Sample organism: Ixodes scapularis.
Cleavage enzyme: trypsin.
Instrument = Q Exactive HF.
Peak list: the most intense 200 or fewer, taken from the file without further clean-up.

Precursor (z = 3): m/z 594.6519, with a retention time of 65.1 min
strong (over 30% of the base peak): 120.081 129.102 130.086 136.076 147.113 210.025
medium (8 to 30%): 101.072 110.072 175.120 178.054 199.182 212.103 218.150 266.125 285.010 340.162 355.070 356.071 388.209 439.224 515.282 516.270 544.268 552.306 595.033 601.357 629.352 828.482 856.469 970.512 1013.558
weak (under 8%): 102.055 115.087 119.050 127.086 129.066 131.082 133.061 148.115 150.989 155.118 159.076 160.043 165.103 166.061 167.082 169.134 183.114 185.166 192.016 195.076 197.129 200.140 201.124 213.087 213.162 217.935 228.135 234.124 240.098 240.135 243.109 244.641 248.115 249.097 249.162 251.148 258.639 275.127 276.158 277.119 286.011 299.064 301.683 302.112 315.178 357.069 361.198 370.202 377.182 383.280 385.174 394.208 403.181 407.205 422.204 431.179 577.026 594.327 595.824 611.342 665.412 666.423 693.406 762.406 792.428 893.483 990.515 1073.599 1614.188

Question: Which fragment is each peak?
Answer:
- y1, 147.113
- y2, 276.158
- y3, 439.224
- y4, 552.306
- y7, 893.483
- y8, 990.515
- b2, 251.148
- b3, 388.209
- b4, 516.270
- b4(2+), 258.639
- b5, 629.352
- b5(2+), 315.178
- b6, 792.428
- y1-18, 129.102
- y1-17, 130.086
- y6-17, 762.406
- b3-18, 370.202
- b5-18, 611.342
- a5, 601.357
- int. PNQ, 340.162
- imm. Q, 101.072
- imm. E, 102.055
- imm. H, 110.072
- imm. Y, 136.076
- y1 13C, 148.115

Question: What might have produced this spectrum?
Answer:
1. IHHQLYPNQVLYEK	firm